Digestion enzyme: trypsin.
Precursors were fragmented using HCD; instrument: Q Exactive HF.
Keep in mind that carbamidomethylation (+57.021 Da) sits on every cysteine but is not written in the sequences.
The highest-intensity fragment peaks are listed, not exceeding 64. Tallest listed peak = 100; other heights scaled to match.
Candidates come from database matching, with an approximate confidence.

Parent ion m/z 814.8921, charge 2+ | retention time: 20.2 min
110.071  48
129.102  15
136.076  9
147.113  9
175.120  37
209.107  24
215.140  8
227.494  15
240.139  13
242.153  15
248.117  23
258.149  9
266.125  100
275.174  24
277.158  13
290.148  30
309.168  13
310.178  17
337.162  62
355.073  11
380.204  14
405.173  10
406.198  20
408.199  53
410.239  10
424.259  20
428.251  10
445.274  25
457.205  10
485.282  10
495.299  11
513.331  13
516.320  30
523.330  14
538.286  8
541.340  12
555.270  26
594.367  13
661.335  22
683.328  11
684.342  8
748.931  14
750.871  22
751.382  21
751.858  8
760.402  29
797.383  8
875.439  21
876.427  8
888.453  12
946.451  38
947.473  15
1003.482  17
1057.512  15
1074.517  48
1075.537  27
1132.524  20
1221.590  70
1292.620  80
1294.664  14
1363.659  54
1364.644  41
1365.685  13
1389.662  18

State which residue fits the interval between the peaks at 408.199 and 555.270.
The match is phenylalanine (F): gap 147.071, residue mass 147.068.

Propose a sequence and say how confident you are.
GAHAAFQADVSEAGAAR
Assignment confidence: firm
Close rivals: none

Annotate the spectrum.
y1 at 175.120; y7 at 661.335; y8 at 760.402; y9 at 875.439; y10 at 946.451; y11 at 1074.517; y12 at 1221.590; y13 at 1292.620; y14 at 1363.659; y15²⁺ at 750.871; b3 at 266.125; b4 at 337.162; b5 at 408.199; b6 at 555.270; b7 at 683.328; b3-H2O at 248.117; a4 at 309.168; a5 at 380.204; internal AAF at 290.148; imm. H at 110.071